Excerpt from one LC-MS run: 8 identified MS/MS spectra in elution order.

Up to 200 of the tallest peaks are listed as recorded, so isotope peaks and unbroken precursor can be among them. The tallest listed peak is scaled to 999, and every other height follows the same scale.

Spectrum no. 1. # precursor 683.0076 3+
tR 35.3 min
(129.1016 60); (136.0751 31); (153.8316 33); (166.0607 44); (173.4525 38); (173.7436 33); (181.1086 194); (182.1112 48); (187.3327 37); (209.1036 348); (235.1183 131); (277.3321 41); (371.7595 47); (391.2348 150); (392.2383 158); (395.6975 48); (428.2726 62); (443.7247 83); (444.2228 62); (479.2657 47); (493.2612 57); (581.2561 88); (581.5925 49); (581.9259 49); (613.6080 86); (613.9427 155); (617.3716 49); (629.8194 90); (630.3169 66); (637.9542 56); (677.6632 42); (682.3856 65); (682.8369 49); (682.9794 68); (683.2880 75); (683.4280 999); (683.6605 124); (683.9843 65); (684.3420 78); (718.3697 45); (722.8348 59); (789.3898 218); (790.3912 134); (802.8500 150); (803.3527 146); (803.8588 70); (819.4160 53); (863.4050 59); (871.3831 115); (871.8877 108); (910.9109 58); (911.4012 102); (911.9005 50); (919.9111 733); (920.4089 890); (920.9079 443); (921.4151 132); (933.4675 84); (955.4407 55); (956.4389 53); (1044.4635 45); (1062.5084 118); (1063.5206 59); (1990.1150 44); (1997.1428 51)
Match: RKPDYEPVENTDEAQKK
Probability correct: 90%
Mods: none
Calculated monoisotopic mass: 2046.0018 Da
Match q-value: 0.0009
Observed mass: 2046.001 Da
Ions assigned:
718.37  y6
819.42  y7
933.47  y8
1062.51  y9
629.82  y11²⁺
789.39  b6
443.72  b7²⁺
493.26  b8²⁺
722.83  b12²⁺
129.10  y1-H2O
479.27  b4-H2O
136.08  imm Y
444.22  b7²⁺ isotope
630.32  y11²⁺ isotope
790.39  b6 isotope
1063.52  y9 isotope

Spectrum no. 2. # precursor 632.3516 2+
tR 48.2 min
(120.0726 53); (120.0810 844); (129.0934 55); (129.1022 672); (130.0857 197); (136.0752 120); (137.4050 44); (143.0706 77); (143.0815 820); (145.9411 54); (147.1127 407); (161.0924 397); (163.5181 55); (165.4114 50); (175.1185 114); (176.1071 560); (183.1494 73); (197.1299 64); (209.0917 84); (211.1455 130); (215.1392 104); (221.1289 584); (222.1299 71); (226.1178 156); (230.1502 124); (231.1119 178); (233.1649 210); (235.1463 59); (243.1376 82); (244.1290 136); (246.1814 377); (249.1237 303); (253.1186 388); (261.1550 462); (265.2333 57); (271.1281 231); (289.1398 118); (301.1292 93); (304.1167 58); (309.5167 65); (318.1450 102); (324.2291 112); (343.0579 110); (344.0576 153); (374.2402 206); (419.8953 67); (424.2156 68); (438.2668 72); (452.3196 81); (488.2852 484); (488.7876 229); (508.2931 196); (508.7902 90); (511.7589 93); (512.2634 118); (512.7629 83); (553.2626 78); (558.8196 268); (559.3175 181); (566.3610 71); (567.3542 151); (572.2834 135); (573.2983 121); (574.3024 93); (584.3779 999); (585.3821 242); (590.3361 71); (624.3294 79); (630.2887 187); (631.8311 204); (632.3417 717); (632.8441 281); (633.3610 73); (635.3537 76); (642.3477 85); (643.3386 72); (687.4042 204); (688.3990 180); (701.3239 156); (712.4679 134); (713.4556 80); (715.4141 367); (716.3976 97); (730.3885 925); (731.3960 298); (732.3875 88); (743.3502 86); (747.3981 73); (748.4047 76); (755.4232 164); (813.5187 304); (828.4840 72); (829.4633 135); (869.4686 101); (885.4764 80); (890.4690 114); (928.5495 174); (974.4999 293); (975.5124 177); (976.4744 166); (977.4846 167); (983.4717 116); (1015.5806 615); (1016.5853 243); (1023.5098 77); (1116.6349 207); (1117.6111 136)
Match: FTSDTKPIINK
Probability correct: 99%
Mods: none
Calculated monoisotopic mass: 1262.6871 Da
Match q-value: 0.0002
Observed mass: 1262.689 Da
Ions assigned:
147.11  y1
261.16  y2
374.24  y3
584.38  y5
712.47  y6
813.52  y7
928.55  y8
1015.58  y9
508.29  y9²⁺
1116.63  y10
558.82  y10²⁺
249.12  b2
890.47  b8
129.10  y1-H2O
130.09  y1-NH3
244.13  y2-NH3
567.35  y5-NH3
231.11  b2-H2O
318.15  b3-H2O
221.13  a2
304.12  internal-TSD
324.23  internal-PII
120.08  imm F
222.13  a2 isotope
508.79  y9²⁺ isotope
559.32  y10²⁺ isotope
585.38  y5 isotope
1016.59  y9 isotope

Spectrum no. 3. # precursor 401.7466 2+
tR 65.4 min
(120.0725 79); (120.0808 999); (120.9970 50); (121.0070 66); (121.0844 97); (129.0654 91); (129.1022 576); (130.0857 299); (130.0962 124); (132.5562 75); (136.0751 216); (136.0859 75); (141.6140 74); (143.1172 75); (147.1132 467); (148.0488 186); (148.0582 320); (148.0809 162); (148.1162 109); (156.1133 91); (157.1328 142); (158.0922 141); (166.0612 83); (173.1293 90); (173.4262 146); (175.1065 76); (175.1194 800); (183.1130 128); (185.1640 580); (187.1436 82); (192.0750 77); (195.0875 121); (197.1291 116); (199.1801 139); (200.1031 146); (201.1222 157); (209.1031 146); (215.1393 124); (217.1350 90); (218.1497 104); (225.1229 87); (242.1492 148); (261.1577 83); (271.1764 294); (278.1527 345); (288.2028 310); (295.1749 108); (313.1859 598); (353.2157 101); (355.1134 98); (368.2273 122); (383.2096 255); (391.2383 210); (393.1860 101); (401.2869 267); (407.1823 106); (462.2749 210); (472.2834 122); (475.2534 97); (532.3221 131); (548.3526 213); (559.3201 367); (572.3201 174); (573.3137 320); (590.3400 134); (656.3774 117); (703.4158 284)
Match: VLQALMK
Probability correct: 99%
Mods: none
Calculated monoisotopic mass: 801.4782 Da
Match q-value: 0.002
Observed mass: 801.479 Da
Ions assigned:
147.11  y1
278.15  y2
391.24  y3
462.27  y4
590.34  y5
703.42  y6
656.38  b6
129.10  y1-H2O
130.09  y1-NH3
573.31  y5-NH3
185.16  a2
313.19  internal-LQA

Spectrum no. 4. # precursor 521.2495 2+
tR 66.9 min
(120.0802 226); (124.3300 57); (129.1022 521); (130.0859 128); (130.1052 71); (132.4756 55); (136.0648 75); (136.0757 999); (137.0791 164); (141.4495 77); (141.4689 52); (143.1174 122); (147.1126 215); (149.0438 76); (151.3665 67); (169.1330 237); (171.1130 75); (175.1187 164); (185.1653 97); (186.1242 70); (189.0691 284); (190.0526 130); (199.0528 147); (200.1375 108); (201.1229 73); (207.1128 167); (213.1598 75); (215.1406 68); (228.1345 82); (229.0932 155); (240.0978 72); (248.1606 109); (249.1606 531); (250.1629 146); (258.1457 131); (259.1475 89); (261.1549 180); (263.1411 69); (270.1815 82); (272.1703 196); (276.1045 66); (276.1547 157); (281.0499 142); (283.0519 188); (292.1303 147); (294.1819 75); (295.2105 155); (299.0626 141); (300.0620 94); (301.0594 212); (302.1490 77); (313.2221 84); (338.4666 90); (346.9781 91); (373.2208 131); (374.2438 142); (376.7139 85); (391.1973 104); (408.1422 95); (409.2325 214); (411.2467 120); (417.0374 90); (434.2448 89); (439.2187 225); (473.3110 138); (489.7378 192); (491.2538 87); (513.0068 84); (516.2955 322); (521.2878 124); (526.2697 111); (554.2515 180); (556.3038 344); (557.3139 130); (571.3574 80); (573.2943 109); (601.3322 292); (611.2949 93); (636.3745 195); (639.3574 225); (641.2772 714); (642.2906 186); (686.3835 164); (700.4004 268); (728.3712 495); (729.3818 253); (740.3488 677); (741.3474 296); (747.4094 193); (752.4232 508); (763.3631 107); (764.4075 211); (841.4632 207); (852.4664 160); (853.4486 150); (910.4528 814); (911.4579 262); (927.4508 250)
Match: MGIVSDYEK
Probability correct: 99%
Mods: none
Calculated monoisotopic mass: 1040.4848 Da
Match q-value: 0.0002
Observed mass: 1040.484 Da
Ions assigned:
147.11  y1
276.15  y2
439.22  y3
554.25  y4
641.28  y5
740.35  y6
910.45  y8
189.07  b2
302.15  b3
129.10  y1-H2O
130.09  y1-NH3
258.15  y2-H2O
270.18  internal-GIV
408.14  internal-DYE
136.08  imm Y
130.11  y1-H2O isotope
137.08  imm Y isotope
741.35  y6 isotope
911.46  y8 isotope

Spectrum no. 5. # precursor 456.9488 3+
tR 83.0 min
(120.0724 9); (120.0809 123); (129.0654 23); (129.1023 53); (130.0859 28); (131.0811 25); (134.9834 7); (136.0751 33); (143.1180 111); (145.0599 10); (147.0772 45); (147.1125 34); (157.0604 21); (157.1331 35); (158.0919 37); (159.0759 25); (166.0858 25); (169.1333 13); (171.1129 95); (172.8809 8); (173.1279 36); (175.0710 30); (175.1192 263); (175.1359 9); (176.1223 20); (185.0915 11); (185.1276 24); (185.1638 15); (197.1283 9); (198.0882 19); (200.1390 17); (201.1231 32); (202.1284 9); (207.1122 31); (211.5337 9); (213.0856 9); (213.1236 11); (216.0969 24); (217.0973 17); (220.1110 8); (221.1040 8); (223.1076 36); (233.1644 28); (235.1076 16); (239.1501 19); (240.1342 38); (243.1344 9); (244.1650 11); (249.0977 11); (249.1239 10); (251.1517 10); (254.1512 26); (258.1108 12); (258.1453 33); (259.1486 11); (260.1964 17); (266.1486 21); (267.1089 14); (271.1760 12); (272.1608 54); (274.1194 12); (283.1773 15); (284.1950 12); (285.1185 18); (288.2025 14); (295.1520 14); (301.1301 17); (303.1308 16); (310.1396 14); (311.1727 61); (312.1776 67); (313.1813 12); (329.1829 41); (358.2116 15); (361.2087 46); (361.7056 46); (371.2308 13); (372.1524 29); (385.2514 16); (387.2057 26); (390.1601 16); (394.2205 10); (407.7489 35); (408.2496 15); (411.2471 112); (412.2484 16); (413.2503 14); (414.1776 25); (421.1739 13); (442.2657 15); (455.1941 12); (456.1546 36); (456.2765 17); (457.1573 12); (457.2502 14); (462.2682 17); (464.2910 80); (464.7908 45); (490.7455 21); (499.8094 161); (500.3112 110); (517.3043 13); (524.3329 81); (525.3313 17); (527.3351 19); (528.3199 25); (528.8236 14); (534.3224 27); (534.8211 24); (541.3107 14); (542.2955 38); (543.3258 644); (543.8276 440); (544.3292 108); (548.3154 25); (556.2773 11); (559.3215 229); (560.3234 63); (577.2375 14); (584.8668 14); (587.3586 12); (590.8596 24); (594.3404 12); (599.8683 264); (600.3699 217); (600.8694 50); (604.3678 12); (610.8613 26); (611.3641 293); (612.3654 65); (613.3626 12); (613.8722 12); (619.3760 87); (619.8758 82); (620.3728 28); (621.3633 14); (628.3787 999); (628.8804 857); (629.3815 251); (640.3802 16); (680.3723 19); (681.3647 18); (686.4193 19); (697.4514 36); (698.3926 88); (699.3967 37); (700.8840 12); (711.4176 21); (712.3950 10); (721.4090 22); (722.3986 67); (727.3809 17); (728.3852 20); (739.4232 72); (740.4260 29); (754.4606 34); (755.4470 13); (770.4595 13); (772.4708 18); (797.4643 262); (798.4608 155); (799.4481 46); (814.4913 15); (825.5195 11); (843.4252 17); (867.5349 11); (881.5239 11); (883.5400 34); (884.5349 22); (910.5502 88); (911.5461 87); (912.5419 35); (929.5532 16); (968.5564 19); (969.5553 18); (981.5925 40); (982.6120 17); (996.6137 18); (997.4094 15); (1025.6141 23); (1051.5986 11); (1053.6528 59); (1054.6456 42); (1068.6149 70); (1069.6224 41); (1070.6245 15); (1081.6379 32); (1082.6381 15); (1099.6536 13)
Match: LGLSAIVRPSSIR
Probability correct: 99%
Mods: none
Calculated monoisotopic mass: 1367.8249 Da
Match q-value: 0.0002
Observed mass: 1367.825 Da
Ions assigned:
175.12  y1
288.20  y2
462.27  y4
559.32  y5
358.21  y6²⁺
814.49  y7
407.75  y7²⁺
464.29  y8²⁺
499.81  y9²⁺
543.33  y10²⁺
599.87  y11²⁺
628.38  y12²⁺
171.11  b2
284.20  b3
371.23  b4
442.27  b5
1081.64  b11
158.09  y1-NH3
271.18  y2-NH3
541.31  y5-H2O
542.30  y5-NH3
698.39  y6-NH3
797.46  y7-NH3
910.55  y8-NH3
981.59  y9-NH3
1068.61  y10-NH3
534.32  y10-H2O²⁺
590.86  y11-H2O²⁺
619.38  y12-H2O²⁺
143.12  a2
131.08  internal-SA-CO
147.08  internal-SS-CO
157.06  internal-SS-H2O
157.13  internal-AI-CO
159.08  internal-SA
173.13  internal-LS-CO
175.07  internal-SS
185.09  internal-PS
185.13  internal-AI
201.12  internal-LS
240.13  internal-GLS-H2O
254.15  internal-LSA-H2O
258.15  internal-GLS
272.16  internal-LSA
329.18  internal-GLSA
176.12  y1 isotope
202.13  internal-LS isotope
259.15  internal-GLS isotope
408.25  y7²⁺ isotope
464.79  y8²⁺ isotope
500.31  y9²⁺ isotope
534.82  y10-H2O²⁺ isotope
543.83  y10²⁺ isotope
544.33  y10²⁺ 2nd isotope
560.32  y5 isotope
600.37  y11²⁺ isotope
600.87  y11²⁺ 2nd isotope
619.88  y12-H2O²⁺ isotope
620.37  y12-H2O²⁺ 2nd isotope
628.88  y12²⁺ isotope
629.38  y12²⁺ 2nd isotope
699.40  y6-NH3 isotope
798.46  y7-NH3 isotope
911.55  y8-NH3 isotope
912.54  y8-NH3 2nd isotope
1069.62  y10-NH3 isotope
1070.62  y10-NH3 2nd isotope
1082.64  b11 isotope

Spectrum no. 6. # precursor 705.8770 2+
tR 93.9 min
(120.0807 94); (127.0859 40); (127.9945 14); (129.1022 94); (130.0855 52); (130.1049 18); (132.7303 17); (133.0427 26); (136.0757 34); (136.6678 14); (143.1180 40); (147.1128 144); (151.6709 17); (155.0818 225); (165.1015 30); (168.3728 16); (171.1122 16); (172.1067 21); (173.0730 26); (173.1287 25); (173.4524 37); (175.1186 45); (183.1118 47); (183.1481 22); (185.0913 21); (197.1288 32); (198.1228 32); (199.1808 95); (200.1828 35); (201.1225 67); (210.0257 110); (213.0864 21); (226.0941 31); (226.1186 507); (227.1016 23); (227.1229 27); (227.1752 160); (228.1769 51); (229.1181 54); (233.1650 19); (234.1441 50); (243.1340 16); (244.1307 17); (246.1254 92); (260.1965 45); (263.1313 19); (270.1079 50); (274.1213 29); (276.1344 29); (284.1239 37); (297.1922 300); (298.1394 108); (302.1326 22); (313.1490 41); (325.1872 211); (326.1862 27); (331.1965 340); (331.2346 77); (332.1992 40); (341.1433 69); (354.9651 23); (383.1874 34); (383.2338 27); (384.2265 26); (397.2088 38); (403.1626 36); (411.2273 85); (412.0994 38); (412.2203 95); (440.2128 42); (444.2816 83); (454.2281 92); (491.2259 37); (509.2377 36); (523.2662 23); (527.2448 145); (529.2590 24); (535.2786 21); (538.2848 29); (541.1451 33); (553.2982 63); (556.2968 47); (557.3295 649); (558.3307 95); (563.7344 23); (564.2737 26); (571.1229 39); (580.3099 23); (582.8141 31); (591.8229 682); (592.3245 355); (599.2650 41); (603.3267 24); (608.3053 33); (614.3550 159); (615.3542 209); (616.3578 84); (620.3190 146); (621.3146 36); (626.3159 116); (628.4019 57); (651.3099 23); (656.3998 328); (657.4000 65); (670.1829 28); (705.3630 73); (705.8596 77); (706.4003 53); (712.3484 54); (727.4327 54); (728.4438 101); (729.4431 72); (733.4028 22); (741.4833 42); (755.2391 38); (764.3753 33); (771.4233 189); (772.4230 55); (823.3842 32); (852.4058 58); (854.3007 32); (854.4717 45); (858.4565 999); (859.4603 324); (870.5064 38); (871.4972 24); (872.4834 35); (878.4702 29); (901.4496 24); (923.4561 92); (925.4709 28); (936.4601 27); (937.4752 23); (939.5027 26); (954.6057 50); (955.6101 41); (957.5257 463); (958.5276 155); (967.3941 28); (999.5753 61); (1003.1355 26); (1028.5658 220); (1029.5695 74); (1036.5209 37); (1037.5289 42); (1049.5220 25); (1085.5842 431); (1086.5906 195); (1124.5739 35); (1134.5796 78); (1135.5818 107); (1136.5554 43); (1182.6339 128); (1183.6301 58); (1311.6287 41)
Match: LDPGAVSDVPEAIK
Probability correct: 99%
Mods: none
Calculated monoisotopic mass: 1409.7402 Da
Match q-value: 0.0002
Observed mass: 1409.739 Da
Ions assigned:
147.11  y1
260.20  y2
331.23  y3
557.33  y5
656.40  y6
771.42  y7
858.46  y8
957.53  y9
1028.57  y10
1085.58  y11
1182.63  y12
591.82  y12²⁺
229.12  b2
383.19  b4
454.23  b5
553.30  b6
129.10  y1-H2O
130.09  y1-NH3
582.81  y12-H2O²⁺
201.12  a2
127.09  internal-PG-CO
143.12  internal-AV-CO
155.08  internal-PG
171.11  internal-AV
185.09  internal-DP-CO
197.13  internal-VP
213.09  internal-DP
226.12  internal-PGA
227.10  internal-PE
270.11  internal-DPG
284.12  internal-VSD-H2O
298.14  internal-PEA
302.13  internal-VSD
325.19  internal-PGAV
341.14  internal-DPGA
397.21  internal-VPEA
411.23  internal-PEAI
412.22  internal-PGAVS
527.24  internal-PGAVSD
130.10  y1-H2O isotope
227.12  internal-PGA isotope
558.33  y5 isotope
592.32  y12²⁺ isotope
657.40  y6 isotope
772.42  y7 isotope
859.46  y8 isotope
958.53  y9 isotope
1029.57  y10 isotope
1086.59  y11 isotope
1183.63  y12 isotope

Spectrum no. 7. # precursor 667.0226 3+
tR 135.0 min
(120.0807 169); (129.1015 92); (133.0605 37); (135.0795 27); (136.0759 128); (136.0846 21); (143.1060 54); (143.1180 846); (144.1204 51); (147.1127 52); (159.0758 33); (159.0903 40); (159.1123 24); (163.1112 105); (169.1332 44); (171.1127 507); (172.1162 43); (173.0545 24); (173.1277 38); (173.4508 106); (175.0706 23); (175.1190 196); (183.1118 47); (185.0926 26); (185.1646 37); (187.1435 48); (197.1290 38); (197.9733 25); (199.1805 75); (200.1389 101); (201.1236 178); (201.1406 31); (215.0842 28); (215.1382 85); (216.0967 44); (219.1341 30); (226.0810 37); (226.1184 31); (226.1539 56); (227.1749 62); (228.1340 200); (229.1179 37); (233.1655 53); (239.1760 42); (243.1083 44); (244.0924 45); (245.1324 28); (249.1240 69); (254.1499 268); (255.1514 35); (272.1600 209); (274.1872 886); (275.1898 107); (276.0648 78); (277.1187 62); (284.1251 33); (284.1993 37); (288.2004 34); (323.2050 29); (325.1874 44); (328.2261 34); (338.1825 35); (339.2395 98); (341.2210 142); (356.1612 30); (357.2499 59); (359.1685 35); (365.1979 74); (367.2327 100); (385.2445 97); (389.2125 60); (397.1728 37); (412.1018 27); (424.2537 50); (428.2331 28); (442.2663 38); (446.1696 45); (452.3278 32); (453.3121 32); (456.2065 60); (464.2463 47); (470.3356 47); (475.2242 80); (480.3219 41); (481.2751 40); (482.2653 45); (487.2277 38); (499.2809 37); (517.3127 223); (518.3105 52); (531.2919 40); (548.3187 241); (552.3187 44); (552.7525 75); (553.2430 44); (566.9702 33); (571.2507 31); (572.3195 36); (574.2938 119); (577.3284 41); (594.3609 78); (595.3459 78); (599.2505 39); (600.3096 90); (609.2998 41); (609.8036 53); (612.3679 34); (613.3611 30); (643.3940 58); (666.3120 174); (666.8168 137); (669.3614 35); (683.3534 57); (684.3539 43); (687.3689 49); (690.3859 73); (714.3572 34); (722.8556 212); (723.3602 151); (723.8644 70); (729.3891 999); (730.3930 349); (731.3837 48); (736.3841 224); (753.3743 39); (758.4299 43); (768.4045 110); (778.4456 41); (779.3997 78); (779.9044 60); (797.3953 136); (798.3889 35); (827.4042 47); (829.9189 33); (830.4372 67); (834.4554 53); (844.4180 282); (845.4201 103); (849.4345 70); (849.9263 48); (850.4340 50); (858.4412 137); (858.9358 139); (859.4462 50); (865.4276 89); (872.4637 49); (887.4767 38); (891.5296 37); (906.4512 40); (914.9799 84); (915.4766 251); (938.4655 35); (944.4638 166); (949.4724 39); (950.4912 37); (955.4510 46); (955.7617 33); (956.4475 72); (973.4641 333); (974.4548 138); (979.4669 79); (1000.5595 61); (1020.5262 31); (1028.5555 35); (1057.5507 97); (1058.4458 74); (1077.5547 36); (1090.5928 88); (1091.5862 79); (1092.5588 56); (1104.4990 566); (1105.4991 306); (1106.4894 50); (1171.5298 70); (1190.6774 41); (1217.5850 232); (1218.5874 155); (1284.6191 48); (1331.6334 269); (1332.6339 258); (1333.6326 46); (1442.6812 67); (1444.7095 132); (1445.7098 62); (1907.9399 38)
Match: AVLGTLLNLMEDPDKDVR
Probability correct: 99%
Mods: none
Calculated monoisotopic mass: 1998.0456 Da
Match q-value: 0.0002
Observed mass: 1998.046 Da
Ions assigned:
175.12  y1
274.19  y2
389.21  y3
517.31  y4
729.39  y6
365.20  y6²⁺
844.42  y7
973.46  y8
487.23  y8²⁺
1104.50  y9
552.75  y9²⁺
1217.59  y10
609.30  y10²⁺
1331.63  y11
1444.71  y12
722.86  y12²⁺
779.40  y13²⁺
829.92  y14²⁺
858.44  y15²⁺
914.98  y16²⁺
171.11  b2
284.20  b3
341.22  b4
442.27  b5
955.45  y8-H2O
849.43  y15-H2O²⁺
323.21  b4-H2O
424.25  b5-H2O
143.12  a2
159.08  internal-GT
187.14  internal-TL-CO
197.13  internal-TL-H2O
199.18  internal-LL-CO
200.14  internal-LN-CO
215.14  internal-TL
227.17  internal-LL
228.13  internal-LN
245.13  internal-LM
254.15  internal-LGT-H2O
272.16  internal-LGT
328.23  internal-TLL
385.24  internal-LGTL
456.21  internal-DPDK
144.12  a2 isotope
172.12  b2 isotope
201.14  internal-LN-CO isotope
255.15  internal-LGT-H2O isotope
275.19  y2 isotope
609.80  y10²⁺ isotope
723.36  y12²⁺ isotope
723.86  y12²⁺ 2nd isotope
730.39  y6 isotope
779.90  y13²⁺ isotope
845.42  y7 isotope
858.94  y15²⁺ isotope
1105.50  y9 isotope
1218.59  y10 isotope
1332.63  y11 isotope
1333.63  y11 2nd isotope
1445.71  y12 isotope

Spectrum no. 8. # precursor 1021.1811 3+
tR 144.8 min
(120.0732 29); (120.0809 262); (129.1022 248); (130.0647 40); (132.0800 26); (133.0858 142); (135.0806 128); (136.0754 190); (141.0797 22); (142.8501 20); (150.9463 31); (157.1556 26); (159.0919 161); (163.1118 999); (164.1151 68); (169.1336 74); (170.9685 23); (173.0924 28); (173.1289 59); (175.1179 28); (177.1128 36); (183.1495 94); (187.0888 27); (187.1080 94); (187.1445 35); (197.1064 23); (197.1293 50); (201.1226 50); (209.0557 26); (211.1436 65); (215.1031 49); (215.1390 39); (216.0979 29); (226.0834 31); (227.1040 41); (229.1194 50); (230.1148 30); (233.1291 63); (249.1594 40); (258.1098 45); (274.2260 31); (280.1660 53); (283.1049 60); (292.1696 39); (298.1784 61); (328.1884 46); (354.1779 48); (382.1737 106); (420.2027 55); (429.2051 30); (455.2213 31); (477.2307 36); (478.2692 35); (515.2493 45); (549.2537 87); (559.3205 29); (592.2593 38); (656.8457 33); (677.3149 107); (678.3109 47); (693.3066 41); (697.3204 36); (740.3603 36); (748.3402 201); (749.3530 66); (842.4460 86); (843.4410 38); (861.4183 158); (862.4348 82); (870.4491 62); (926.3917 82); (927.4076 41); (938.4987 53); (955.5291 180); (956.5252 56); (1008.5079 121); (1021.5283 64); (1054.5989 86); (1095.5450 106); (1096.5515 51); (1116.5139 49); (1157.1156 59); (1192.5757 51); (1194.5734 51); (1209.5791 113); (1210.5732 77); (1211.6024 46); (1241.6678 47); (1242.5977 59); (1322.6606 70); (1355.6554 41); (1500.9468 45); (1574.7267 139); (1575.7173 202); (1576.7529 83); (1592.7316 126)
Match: KLNSGDNLIVEEAVQELNSFLAQENMR
Probability correct: 99%
Mods: none
Calculated monoisotopic mass: 3060.5186 Da
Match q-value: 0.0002
Observed mass: 3060.521 Da
Ions assigned:
175.12  y1
420.20  y3
549.25  y4
677.31  y5
748.34  y6
861.42  y7
1008.51  y8
1095.55  y9
1209.58  y10
1322.66  y11
842.45  b8
955.53  b9
478.27  b9²⁺
1054.60  b10
656.85  b12²⁺
870.45  b16²⁺
1192.58  y10-NH3
938.50  b9-NH3
429.21  internal-VEEA
120.08  imm F
956.53  b9 isotope
1096.55  y9 isotope
1210.57  y10 isotope

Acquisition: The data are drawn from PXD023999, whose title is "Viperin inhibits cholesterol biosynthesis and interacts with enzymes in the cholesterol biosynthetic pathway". Origin (species): Homo sapiens. The sample: strain: HEK293T; material: cells; genotype: 3x-FLAG-viperin overexpression; treatment: anti-FLAG pull-down; extract: anti-FLAG immunoprecipitation. Enzymatic digestion was performed using trypsin. How were the spectra acquired? On Orbitrap Fusion, using HCD.